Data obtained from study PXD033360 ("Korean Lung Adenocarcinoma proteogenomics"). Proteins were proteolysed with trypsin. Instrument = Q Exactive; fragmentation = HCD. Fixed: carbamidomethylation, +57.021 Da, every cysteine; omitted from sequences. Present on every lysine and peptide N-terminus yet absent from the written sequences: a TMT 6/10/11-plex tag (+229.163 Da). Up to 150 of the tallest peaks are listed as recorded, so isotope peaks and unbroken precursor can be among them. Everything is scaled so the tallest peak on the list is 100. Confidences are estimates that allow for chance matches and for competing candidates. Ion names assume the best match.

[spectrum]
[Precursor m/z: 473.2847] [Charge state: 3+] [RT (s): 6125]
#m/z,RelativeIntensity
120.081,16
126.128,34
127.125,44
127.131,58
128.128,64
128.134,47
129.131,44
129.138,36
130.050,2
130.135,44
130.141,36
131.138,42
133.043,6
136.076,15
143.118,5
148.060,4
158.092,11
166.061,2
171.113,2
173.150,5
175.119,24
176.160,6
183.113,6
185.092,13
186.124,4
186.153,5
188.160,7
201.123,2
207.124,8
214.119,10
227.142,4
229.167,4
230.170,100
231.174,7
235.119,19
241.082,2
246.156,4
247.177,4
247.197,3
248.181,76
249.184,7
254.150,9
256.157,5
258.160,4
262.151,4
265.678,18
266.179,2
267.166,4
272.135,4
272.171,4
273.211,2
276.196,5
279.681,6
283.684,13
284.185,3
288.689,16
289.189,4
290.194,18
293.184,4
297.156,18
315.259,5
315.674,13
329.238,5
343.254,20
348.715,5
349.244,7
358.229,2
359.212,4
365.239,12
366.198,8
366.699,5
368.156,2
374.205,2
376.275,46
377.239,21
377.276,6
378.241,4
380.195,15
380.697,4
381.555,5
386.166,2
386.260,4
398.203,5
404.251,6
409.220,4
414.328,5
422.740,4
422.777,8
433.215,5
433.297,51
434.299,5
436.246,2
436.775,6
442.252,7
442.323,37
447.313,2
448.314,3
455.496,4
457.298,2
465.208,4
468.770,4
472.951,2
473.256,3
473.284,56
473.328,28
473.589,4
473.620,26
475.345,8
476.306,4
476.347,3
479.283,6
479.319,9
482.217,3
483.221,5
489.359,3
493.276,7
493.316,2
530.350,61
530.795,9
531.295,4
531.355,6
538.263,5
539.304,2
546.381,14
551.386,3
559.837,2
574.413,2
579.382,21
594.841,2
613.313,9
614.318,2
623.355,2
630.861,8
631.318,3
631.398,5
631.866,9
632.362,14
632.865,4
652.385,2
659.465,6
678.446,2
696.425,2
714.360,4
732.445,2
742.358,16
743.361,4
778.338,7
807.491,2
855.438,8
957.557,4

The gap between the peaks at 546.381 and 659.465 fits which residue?
They sit 113.084 apart, and that matches leucine or isoleucine (L/I) (residue mass 113.084).

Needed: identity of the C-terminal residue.
K (lysine).

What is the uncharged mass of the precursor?
Evaluating 3 × (m/z − 1.00728) gives 1416.832 Da.

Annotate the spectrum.
y(1) (376.275) | y(2) (433.297) | y(3) (546.381) | y(4) (659.465) | b(1) (359.212) | b(2)++ (258.160) | b(3)++ (315.674) | b(4)++ (380.195) | b(6)++ (493.276) | b(3)-NH3 (613.313) | b(4)-NH3 (742.358) | b(5)-NH3 (855.438) | precursor+++ (473.284) | tag ion (230.170) | tag reporter (126.128) | tag reporter (127.125) | tag reporter (127.131) | tag reporter (128.128) | tag reporter (128.134) | tag reporter (129.131) | tag reporter (129.138) | tag reporter (130.135) | tag reporter (130.141) | tag reporter (131.138) | tag ion isotope (231.174) | y(1) isotope (377.276) | b(4)++ isotope (380.697) | y(2) isotope (434.299) | precursor+++ isotope (473.620) | b(3)-NH3 isotope (614.318) | b(4)-NH3 isotope (743.361)

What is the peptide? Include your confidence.
ERDELIGK (0.99)

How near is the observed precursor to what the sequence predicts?
The theoretical m/z is 473.2854, which gives an error of -1.4 ppm.

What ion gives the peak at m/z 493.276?
The peak at m/z 493.276 is b(6)++: the first 6 residues (ERDELI), charge 2+.

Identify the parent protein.
Filamin-A-interacting protein 1 (FILIP1, Q7Z7B0), residues 571 to 578.